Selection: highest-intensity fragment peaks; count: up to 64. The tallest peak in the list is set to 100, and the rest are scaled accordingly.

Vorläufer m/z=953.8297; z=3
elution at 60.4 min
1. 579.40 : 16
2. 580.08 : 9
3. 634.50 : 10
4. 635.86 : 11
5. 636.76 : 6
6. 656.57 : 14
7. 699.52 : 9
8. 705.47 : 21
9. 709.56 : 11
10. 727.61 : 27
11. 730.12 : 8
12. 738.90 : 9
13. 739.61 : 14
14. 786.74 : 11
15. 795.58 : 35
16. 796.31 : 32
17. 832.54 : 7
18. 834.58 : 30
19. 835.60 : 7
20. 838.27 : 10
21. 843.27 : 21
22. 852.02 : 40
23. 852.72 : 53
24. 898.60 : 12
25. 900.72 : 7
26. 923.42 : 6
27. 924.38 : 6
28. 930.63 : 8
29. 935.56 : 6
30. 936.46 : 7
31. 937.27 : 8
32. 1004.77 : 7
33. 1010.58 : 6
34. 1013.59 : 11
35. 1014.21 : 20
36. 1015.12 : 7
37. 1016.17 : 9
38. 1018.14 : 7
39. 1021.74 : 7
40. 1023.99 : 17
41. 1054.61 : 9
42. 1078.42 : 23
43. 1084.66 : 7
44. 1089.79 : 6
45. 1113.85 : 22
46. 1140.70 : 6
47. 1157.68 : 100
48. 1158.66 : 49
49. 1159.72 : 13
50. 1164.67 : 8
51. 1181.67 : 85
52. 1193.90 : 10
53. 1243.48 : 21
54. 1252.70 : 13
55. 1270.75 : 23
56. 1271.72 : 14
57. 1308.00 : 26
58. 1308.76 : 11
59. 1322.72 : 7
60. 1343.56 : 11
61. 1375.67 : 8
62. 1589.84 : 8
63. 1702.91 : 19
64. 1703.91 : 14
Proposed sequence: GYLGYVLSHVGDSQILPLLEAC(+57.02)VEAR
Certainty: 99%
Mods: carbamidomethylation on C22
Molecular formula: C128H203N33O39S
Monoisotopic mass: 2858.4637 Da
Precursor mass error: +1.3 ppm
Cleavages seen: 13 of 25
Precursor neutral mass: 2858.467 Da
Fragment matches: 1157.68 (y10), 1158.66 (y10 13C), 852.02 (b16^2+), 795.58 (b15^2+), 834.58 (y7), 1308.00 (b24^2+), 1078.42 (b20^2+), 1270.75 (y11), 1113.85 (b21^2+), 705.47 (y6), 1243.48 (b23^2+), 1702.91 (b16), 579.40 (y10^2+), 1703.91 (b16 13C), 1271.72 (y11 13C), 1252.70 (y11-H2O), 635.86 (y11^2+), 1013.59 (b19^2+), 1343.56 (b25^2+), 634.50 (y5), 1193.90 (b22^2+), 738.90 (b14^2+), 730.12 (b14-H2O^2+), 1589.84 (b15), 900.72 (b17^2+), 835.60 (y7 13C), 935.56 (y17^2+), 1140.70 (y10-NH3), 1089.79 (b10)

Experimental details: Organism: Chlamydomonas reinhardtii. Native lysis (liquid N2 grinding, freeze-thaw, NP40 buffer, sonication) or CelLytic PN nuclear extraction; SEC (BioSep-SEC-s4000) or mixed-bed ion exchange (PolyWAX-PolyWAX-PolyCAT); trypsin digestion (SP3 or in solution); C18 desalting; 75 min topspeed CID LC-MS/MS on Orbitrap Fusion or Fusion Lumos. Recorded for this sample: run type: fraction series; material: whole cells; fraction: 50. Digestion protease: trypsin. The fragmentation method was CID. Fragment tolerance: 0.5 m/z.